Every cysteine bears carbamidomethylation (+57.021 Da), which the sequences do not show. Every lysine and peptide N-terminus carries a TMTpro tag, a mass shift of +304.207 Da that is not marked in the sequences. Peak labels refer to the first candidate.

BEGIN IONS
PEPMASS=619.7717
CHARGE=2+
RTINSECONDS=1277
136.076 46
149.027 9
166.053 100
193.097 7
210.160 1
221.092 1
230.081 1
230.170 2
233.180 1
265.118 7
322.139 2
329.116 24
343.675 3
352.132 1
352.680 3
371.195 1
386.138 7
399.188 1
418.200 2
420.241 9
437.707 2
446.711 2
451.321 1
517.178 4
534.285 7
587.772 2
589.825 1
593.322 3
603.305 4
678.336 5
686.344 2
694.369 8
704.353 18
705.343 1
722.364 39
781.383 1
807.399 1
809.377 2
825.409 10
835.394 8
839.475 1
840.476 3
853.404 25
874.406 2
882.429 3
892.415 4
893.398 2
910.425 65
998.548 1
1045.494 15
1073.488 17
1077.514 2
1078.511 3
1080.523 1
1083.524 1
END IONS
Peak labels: 136.076 immonium Y, 166.053 y1, 193.097 int(GY-28), 221.092 int(GY), 265.118 y2-64, 322.139 y3-64, 329.116 y2, 352.132 int(MGY), 386.138 y3, 420.241 b1, 517.178 y4, 534.285 b2, 587.772 prec-64^2+, 593.322 a3, 603.305 b3-18, 694.369 a4, 704.353 b4-18, 705.343 b4-17, 722.364 b4, 825.409 a5, 835.394 b5-18, 853.404 b5, 882.429 a6, 892.415 b6-18, 893.398 b6-17, 910.425 b6, 1045.494 a7, 1073.488 b7
Possible sequences:
1. DNSTMGYM[+15.9949]: 0.99
Chemical formula: C44[13C]7H80N10[15N]2O19S2 | Theoretical neutral mass: 1237.5280 Da | Share of listed intensity explained: 89% | Backbone bonds with an ion: 6 of 7 | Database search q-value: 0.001 | Precursor neutral mass: 1237.529 Da | Peptide ends: one end was not made by the enzyme | Stretches of unproven order: S3-T4

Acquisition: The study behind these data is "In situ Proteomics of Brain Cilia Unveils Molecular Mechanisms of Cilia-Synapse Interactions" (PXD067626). The specimen is from Mus musculus. Sample details: extract: streptavidin-enriched biotinylated proteins; fraction: fraction 3. Digestion of the proteins employed trypsin. MS2 fragmentation method: HCD.